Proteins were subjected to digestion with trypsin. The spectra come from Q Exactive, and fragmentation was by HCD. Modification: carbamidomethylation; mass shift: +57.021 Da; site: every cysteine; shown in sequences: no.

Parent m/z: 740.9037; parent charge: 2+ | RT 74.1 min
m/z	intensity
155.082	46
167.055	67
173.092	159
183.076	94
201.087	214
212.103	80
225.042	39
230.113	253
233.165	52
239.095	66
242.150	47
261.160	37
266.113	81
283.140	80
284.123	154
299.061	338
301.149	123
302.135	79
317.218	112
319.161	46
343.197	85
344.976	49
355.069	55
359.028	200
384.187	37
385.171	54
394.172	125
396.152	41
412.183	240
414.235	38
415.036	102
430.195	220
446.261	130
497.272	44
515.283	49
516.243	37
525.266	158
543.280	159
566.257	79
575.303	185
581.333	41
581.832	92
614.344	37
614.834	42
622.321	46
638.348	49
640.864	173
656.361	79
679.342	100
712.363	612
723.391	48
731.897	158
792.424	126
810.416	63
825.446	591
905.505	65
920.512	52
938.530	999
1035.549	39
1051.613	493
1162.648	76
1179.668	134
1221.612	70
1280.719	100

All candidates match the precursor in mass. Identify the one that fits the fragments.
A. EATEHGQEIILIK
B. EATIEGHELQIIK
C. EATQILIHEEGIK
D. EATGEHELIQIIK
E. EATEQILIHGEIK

C, i.e. EATQILIHEEGIK.

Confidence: 99%
Assigned peaks: {"938.530": "y8", "712.363": "y6", "825.446": "y7", "1051.613": "y9", "230.113": "internal TQ", "412.183": "b4-H2O", "430.195": "b4", "201.087": "b2", "575.303": "y5", "640.864": "y11²⁺", "173.092": "a2", "543.280": "b5", "525.266": "b5-H2O", "731.897": "p-H2O²⁺", "284.123": "b3-H2O", "1179.668": "y10", "446.261": "y4", "301.149": "internal ATQ", "317.218": "y3", "1280.719": "y11", "183.076": "b2-H2O", "581.832": "y10-NH3²⁺", "343.197": "internal TQI", "283.140": "internal ATQ-H2O", "212.103": "internal TQ-H2O", "302.135": "b3", "656.361": "b6", "1162.648": "y10-NH3", "1221.612": "b11", "920.512": "y8-H2O", "638.348": "b6-H2O", "515.283": "a5", "242.150": "internal QI", "581.333": "y10-H2O²⁺", "396.152": "internal HEE", "1035.549": "b9", "414.235": "internal ATQI"}